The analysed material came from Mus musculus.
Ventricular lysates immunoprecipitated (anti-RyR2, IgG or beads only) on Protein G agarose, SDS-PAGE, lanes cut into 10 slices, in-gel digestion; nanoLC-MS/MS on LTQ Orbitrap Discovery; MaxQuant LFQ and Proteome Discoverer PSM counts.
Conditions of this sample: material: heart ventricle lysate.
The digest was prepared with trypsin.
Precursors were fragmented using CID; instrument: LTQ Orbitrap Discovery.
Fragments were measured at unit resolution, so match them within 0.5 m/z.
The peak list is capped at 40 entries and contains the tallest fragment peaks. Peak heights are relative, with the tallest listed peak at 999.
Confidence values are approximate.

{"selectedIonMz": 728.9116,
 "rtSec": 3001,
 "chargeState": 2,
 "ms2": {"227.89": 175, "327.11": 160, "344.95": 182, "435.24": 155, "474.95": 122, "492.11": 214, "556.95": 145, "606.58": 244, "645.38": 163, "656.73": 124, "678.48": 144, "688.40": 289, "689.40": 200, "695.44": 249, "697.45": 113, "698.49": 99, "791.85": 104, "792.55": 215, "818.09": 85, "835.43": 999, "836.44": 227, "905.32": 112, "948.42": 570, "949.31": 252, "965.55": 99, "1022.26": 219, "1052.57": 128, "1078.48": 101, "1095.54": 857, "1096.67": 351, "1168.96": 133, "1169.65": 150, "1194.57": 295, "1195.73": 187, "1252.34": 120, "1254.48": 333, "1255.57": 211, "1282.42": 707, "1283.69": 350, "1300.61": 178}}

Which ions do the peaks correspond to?
227.89 b2-H2O
327.11 b3-H2O
344.95 b3
435.24 y3
492.11 b4
556.95 y8++
656.73 y10++
948.42 y7-NH3
949.31 y7-NH3 isotope
965.55 y7
1022.26 b8
1169.65 b9
1194.57 y9-NH3
1195.73 y9-NH3 isotope
1282.42 b10

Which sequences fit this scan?
[Carbamidomethyl]-STVFLFNRFIR 0.85

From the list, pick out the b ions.
b3, b4, b8, b9 and b10.

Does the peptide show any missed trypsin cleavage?
1, namely after R8.

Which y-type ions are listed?
y3, y7, y8 and y10.

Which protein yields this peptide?
Ryanodine receptor 2 (Ryr2, E9Q401), residues 421 to 431.